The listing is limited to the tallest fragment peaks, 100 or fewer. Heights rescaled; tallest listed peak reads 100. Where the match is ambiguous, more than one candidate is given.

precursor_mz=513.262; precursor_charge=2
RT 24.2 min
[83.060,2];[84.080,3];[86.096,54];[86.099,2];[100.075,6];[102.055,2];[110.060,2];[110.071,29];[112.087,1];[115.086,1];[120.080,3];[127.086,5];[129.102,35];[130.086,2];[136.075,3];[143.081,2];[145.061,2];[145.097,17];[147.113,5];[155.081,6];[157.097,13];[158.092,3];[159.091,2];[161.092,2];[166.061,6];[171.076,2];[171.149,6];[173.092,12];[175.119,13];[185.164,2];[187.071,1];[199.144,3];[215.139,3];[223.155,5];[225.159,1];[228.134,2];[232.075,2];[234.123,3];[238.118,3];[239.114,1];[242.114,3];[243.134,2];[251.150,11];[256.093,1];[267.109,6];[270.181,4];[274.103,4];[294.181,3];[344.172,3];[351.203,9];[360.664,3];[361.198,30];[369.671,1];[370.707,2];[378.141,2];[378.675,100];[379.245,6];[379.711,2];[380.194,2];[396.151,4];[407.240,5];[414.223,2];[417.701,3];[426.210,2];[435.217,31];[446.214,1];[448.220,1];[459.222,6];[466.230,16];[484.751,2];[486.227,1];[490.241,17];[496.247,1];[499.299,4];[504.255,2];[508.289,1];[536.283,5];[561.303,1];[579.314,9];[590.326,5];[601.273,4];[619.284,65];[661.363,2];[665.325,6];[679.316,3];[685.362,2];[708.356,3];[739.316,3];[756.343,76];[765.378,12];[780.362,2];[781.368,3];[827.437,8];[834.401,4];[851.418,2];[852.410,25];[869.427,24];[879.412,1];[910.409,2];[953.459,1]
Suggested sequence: GVIHEEWR
ID confidence: almost certain, 99%
Modifications: none
Theoretical neutral mass: 1024.5090 Da
Residues the ladder does not order: none
Explained peaks:
- 175.119: y1
- 361.198: y2
- 490.241: y3
- 619.284: y4
- 756.343: y5
- 378.675: y5^2
- 869.427: y6
- 435.217: y6^2
- 484.751: y7^2
- 157.097: b2
- 270.181: b3
- 407.240: b4
- 536.283: b5
- 665.325: b6
- 426.210: b7^2
- 158.092: y1-NH3
- 344.172: y2-NH3
- 601.273: y4-H2O
- 739.316: y5-NH3
- 369.671: y5-H2O^2
- 129.102: a2
- 379.245: a4
- 508.289: a5
- 504.255: prec-H2O^2
- 223.155: int IH-CO
- 239.114: int HE-CO
- 251.150: int IH
- 267.109: int HE
- 378.141: int HEE-H2O
- 380.194: int IHE
- 396.151: int HEE
- 86.096: L/I immonium
- 102.055: E immonium
- 110.071: H immonium
- 112.087: R-NH3 immonium
- 159.091: W immonium

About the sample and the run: The sample was sourced from Prevotella intermedia ATCC 25611 = DSM 20706. Sample details: strain: ATCC 25611. Enzyme: trypsin. The measurements were made on Orbitrap Fusion Lumos.